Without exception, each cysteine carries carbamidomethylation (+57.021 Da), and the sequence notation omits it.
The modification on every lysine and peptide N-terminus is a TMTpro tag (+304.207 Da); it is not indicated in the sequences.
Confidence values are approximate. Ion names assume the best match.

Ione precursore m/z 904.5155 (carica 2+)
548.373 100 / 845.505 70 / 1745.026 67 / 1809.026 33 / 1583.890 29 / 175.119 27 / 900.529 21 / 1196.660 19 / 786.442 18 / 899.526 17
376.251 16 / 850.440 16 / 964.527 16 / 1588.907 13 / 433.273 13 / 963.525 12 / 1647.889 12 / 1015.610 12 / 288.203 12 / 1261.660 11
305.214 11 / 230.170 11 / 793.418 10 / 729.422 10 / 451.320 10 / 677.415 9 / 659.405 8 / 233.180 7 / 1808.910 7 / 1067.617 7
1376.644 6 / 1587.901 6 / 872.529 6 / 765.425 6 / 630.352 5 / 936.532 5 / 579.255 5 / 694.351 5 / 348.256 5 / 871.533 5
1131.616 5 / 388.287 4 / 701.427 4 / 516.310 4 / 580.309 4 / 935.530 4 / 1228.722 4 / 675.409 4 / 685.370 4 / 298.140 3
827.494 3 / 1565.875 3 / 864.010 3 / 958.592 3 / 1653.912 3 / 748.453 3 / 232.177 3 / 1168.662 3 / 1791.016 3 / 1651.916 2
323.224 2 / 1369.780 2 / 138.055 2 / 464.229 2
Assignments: y1 at 451.32, y2 at 548.37, y3 at 677.42, y4 at 748.45, y5 at 845.51, y6 at 958.59, y7 at 1015.61, y10 at 1228.72, b1 at 376.25, b2 at 433.27, b3 at 580.31, b5 at 694.35, b6 at 793.42, b7 at 850.44, b8 at 963.53, b10 at 1131.62, y3-H2O at 659.41, y5-H2O at 827.49, b3-CH4SO at 516.31, b5-CH4SO at 630.35, b6-CH4SO at 729.42, b7-CH4SO at 786.44, b8-CH4SO at 899.53, b10-CH4SO at 1067.62, b11-CH4SO at 1196.66, a1 at 348.26, a6 at 765.43, a8 at 935.53, internal PAE at 298.14, tag ion at 305.21
Proposed peptide: AGM[+15.9949]GGVGLPAEPK, probability 99%
Monoisotopic mass: 1807.0159 Da | Protein: Microtubule-associated protein (MAP4, A0A9F5IVT9) | Location: 1078-1090 | Order not fixed by the main ion series: none

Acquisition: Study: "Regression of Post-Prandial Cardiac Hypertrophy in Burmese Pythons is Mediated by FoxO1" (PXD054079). Source organism: Python bivittatus. Sample details: material: heart ventricle tissue; mixed: pooled feeding timepoints (TMT multiplex). Proteins were proteolysed with trypsin. The measurements were made on Q Exactive HF-X. Peaks come from MaxQuant's processed lists, in which most multiply charged fragments are given as 1+.